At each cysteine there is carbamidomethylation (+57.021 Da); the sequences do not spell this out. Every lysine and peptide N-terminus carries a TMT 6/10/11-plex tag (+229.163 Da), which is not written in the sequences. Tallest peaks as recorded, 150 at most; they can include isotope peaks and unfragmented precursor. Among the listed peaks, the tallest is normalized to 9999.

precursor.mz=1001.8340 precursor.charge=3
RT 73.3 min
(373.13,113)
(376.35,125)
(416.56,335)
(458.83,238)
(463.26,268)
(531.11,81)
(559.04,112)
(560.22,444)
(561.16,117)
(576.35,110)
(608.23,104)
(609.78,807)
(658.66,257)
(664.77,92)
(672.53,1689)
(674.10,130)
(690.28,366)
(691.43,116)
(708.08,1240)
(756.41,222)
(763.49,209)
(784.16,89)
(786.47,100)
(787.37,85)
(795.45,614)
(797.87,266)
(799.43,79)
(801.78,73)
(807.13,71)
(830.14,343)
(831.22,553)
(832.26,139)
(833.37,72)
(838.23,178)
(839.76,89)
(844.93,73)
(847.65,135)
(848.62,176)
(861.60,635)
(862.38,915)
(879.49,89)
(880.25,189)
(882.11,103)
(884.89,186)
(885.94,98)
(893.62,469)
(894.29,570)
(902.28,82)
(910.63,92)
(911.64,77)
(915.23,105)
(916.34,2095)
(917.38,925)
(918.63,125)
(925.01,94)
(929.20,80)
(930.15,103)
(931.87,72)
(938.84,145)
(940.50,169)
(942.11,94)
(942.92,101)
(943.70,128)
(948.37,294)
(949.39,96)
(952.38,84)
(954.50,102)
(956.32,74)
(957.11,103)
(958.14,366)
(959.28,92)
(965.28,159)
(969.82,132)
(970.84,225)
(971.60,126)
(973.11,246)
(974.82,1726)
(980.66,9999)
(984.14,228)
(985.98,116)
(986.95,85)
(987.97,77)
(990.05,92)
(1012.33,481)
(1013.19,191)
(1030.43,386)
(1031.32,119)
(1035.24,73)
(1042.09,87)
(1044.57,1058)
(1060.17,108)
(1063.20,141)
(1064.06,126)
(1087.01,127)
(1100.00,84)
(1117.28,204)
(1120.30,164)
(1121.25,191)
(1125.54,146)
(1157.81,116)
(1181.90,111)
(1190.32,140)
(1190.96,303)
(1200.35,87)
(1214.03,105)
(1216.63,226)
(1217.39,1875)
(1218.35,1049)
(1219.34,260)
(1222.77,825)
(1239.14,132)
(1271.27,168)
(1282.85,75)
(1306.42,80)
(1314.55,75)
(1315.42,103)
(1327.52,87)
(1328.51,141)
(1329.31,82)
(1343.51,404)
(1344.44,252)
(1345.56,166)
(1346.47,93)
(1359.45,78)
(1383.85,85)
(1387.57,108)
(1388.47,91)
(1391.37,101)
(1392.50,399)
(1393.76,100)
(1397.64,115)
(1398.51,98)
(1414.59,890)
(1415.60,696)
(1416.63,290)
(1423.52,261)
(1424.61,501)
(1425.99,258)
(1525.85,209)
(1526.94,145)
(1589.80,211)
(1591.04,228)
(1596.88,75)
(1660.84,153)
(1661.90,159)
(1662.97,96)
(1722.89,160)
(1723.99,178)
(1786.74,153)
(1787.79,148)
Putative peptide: GASDRDAASGPEAPM(ox)QPGFPENLSK
Match confidence: 99%
PTMs: oxidation on M15
Precursor error: -0.3 ppm
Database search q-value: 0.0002
Source protein: 2-aminoethanethiol dioxygenase (ADO, Q96SZ5)
Residues: 29-53
Taxon: Homo sapiens
Observed mass: 3002.480 Da
Annotation: y2 (463.26); y4 (690.28); y6 (916.34); y6++ (458.83); y9 (1217.39); y9++ (609.78); y12 (1589.80); y12++ (795.45); y21++ (1222.77); b4 (560.22); b6 (831.22); b10 (1117.28); b12 (1343.51); b12++ (672.53); b13 (1414.59); b13++ (708.08); b14++ (756.41); b18++ (970.84); b19++ (1044.57); b4 isotope (561.16); y4 isotope (691.43); b6 isotope (832.26); y6 isotope (917.38); y9 isotope (1218.35); b12 isotope (1344.44); b13 isotope (1415.60)

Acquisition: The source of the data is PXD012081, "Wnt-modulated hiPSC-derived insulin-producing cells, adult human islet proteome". This one is from Homo sapiens. For digestion, trypsin was used. The spectra come from Orbitrap Fusion, and fragmentation was by CID. The fragment scans are low resolution (about ±0.5 m/z).